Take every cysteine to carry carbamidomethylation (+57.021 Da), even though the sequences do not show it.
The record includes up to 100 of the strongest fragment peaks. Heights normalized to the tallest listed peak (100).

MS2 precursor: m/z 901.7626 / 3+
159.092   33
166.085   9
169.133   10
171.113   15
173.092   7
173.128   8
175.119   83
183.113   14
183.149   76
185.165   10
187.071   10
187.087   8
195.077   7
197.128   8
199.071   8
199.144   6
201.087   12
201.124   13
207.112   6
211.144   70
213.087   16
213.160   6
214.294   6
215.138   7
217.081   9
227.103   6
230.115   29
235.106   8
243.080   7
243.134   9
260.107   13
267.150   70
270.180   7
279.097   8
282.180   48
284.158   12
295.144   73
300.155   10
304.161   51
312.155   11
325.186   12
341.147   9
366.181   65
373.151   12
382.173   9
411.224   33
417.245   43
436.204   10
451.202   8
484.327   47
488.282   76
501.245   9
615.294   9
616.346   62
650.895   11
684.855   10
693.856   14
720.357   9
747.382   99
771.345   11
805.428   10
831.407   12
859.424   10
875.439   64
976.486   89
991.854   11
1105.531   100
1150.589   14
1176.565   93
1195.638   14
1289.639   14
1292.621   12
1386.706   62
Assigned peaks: 159.09 [immonium W], 173.09 [internal AE-CO], 173.13 [internal LS-CO], 175.12 [y1], 183.11 [internal LS-H2O], 183.15 [internal PL-CO], 187.07 [internal GE], 199.07 [internal SE-H2O], 201.09 [internal AE], 201.12 [internal LS], 207.11 [internal AY-CO], 211.14 [internal PL], 215.14 [internal EL-CO], 217.08 [internal SE], 227.10 [internal EP], 230.12 [internal TQ], 235.11 [internal AY], 243.13 [internal EL], 260.11 [internal QM], 267.15 [a2], 282.18 [internal PLA], 295.14 [b2], 300.16 [internal GEL], 304.16 [y2], 366.18 [b3], 373.15 [internal WGE], 382.17 [internal FAY], 411.22 [internal EPLA], 417.25 [y3], 488.28 [y4], 616.35 [y5], 684.86 [y12-H2O^2], 693.86 [y12^2], 747.38 [y6], 875.44 [y7], 976.49 [y8], 1105.53 [y9], 1176.57 [y10], 1386.71 [y12]
Sequence: FFAYSWGELSEPLAETQMQAIER
Conf.: 99%
Competing matches: none close
Modified residues: none | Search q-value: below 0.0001 | From protein: DNA ligase (ligA, Q5LST6) | Taxon: Ruegeria pomeroyi | Order not fixed by the main ion series: Y4-E11, P12-L13

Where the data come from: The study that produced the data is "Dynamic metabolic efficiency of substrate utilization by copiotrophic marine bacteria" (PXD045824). Organisms in this study: Alteromonas macleodii and Ruegeria pomeroyi DSS-3. Conditions of this sample: strain: DSS-3; material: cells; medium: acetate. The peptides result from digestion with trypsin. The experiment used Orbitrap Fusion as its mass spectrometer.